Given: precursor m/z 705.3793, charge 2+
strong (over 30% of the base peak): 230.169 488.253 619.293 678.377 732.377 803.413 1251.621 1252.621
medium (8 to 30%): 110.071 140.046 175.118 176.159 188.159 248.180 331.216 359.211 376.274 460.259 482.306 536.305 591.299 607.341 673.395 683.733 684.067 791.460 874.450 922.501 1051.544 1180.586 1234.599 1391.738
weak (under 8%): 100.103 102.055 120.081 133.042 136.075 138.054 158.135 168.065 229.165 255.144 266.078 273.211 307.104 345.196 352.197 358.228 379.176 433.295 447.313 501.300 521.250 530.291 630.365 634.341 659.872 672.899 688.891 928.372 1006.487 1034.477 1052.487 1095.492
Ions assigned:
376.274 → y1
536.305 → y2
607.341 → y3
678.377 → y4
791.460 → y5
922.501 → y6
1051.544 → y7
359.211 → b1
488.253 → b2
619.293 → b3
732.377 → b4
803.413 → b5
874.450 → b6
1034.477 → b7
331.216 → a1
460.259 → a2
591.299 → a3
1006.487 → a7
102.055 → Imm-E
133.042 → Imm-C(cam)
230.169 → cleaved tag
Top candidate: (tmt)-EEMIAAC(cam)K(tmt)
How sure: 0.99
Other contenders: none
Share of listed intensity explained: 57% | Bond coverage: 7 of 7 | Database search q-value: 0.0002 | Protein: Catenin alpha (NEMVEDRAFT_v1g82641, A7RIF5) | Residues whose order the peaks leave open: none

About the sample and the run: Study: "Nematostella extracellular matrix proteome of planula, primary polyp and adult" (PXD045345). The sample was prepared from Nematostella vectensis. Experimental condition: material: decellularized mesoglea (extracellular matrix). The proteins were cleaved with trypsin. MS used: Q Exactive.